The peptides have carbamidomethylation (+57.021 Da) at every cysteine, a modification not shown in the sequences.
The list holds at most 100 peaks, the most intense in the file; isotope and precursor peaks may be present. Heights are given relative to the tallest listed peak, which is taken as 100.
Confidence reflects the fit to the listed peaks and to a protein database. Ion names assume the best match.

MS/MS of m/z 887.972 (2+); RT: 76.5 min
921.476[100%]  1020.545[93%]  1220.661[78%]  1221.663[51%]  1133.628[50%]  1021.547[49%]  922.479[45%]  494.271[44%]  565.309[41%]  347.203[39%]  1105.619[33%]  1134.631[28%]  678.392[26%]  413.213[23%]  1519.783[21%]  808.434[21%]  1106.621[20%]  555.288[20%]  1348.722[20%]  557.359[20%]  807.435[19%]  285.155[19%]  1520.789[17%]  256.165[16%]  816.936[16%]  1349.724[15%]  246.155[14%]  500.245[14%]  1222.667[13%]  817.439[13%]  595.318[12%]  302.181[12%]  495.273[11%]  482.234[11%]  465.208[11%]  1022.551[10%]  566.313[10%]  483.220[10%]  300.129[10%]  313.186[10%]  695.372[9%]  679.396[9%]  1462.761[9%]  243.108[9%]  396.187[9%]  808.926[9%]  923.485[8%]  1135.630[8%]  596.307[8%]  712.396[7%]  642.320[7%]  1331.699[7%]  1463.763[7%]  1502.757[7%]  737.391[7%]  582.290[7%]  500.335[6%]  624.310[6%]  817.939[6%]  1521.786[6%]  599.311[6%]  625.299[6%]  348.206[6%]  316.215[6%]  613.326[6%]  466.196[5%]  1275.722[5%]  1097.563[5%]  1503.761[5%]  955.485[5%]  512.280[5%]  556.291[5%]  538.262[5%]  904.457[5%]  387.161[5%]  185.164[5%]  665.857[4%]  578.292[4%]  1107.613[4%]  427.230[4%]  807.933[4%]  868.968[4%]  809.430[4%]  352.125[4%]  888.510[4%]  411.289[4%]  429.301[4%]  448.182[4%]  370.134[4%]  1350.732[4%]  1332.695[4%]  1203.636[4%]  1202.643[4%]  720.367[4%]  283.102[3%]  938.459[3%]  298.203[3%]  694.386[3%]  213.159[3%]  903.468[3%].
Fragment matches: 185.164 (internal LV-CO) | 213.159 (internal LV) | 243.108 (internal NQ) | 246.155 (y2) | 256.165 (b2) | 285.155 (internal IGN) | 300.129 (internal GNQ) | 313.186 (b3) | 347.203 (y3) | 348.206 (y3 M+1) | 387.161 (internal GNQS) | 413.213 (internal IGNQ) | 427.230 (b4) | 494.271 (y4) | 495.273 (y4 M+1) | 538.262 (b5-NH3) | 555.288 (b5) | 556.291 (b5 M+1) | 565.309 (y5) | 566.313 (y5 M+1) | 624.310 (b6-H2O) | 642.320 (b6) | 665.857 (y12-H2O^2+) | 678.392 (y6) | 679.396 (y6 M+1) | 737.391 (b7-H2O) | 807.435 (y7) | 816.936 (y15^2+) | 817.439 (y15^2+ M+1) | 817.939 (y15^2+ M+2) | 903.468 (y8-H2O) | 904.457 (y8-NH3) | 921.476 (y8) | 922.479 (y8 M+1) | 923.485 (y8 M+2) | 1020.545 (y9) | 1021.547 (y9 M+1) | 1022.551 (y9 M+2) | 1097.563 (b10) | 1133.628 (y10) | 1134.631 (y10 M+1) | 1135.630 (y10 M+2) | 1202.643 (y11-H2O) | 1203.636 (y11-NH3) | 1220.661 (y11) | 1221.663 (y11 M+1) | 1222.667 (y11 M+2) | 1331.699 (y12-NH3) | 1332.695 (y12-NH3 M+1) | 1348.722 (y12) | 1349.724 (y12 M+1) | 1350.732 (y12 M+2) | 1462.761 (y13) | 1463.763 (y13 M+1) | 1502.757 (y14-NH3) | 1503.761 (y14-NH3 M+1) | 1519.783 (y14) | 1520.789 (y14 M+1) | 1521.786 (y14 M+2)
Putative peptide: (+43.01)-VIGNQSLVNELAFTAR
Assignment confidence: confident
Not ruled out: -
Calculated mass: 1773.9373 Da | Protein match: Delta(3,5)-Delta(2,4)-dienoyl-CoA isomerase, mitochondrial (ECH1, Q13011) | Protein positions: 215-230 | Protein's organism: Homo sapiens | Order not shown by the fragments: A15-R16

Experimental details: The material is from Homo sapiens. The sample: strain: BT-474; material: cultured breast cancer cells; extract: full proteome, hydrophilic strong anion exchange fractionation; fraction: 5. Protease: trypsin. The data were collected using HCD fragmentation.